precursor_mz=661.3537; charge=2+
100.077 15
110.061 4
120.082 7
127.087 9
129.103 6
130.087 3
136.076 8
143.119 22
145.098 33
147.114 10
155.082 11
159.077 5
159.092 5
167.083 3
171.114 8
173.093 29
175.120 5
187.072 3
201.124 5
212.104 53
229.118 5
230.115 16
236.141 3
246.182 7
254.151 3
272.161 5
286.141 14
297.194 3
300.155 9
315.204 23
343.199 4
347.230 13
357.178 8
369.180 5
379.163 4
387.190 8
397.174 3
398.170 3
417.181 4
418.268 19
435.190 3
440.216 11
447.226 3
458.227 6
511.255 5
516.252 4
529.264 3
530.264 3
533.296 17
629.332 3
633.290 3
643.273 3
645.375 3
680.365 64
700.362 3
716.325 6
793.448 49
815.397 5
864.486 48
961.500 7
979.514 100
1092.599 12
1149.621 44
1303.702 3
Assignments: Imm-F (120.082); y1-H2O (129.103); y1-NH3 (130.087); int GL-CO (143.119); a2 (145.098); y1 (147.114); b2-H2O (155.082); int TG (159.077); int GL (171.114); b2 (173.093); int DA (187.072); int TV (201.124); b3-H2O (212.104); int LD (229.118); b3 (230.115); y2 (246.182); int TGL-H2O (254.151); int TGL (272.161); int GLD (286.141); int LDA (300.155); a4 (315.204); b4 (343.199); y3 (347.230); int GLDA (357.178); int TGLD (387.190); y4 (418.268); int FDAT (435.190); b5-H2O (440.216); int DALF (447.226); b5 (458.227); b6-H2O (511.255); b6 (529.264); y5 (533.296); y6 (680.365); y7 (793.448); y8 (864.486); y9-H2O (961.500); y9 (979.514); y10 (1092.599); y11 (1149.621)
Putative IDs:
* ATGLDALFDATVK, 0.99
Formula: C59H96N14O20 | Precursor mass error: +0.2 ppm | Share of listed intensity explained: 87% | Cleavages seen: 11 of 12 | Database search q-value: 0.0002 | Protein: Phosphopentomutase (deoB, A0AAW6S8W1) | Position in protein: 275-287 | Organism: Enterobacter cloacae | Observed mass: 1320.693 Da

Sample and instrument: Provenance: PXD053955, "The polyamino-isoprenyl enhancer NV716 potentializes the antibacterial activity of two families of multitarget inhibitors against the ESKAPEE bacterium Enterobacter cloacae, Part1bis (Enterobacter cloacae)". Material from Enterobacter cloacae was analysed. Experimental condition: strain: ATCC 23355; material: cell lysate; extract: streptavidin enrichment of click-labelled proteins. The enzyme used for digestion was trypsin. MS used: Q Exactive Plus. The peak lists were processed by MaxQuant, which moves fragments of known charge to their 1+ m/z.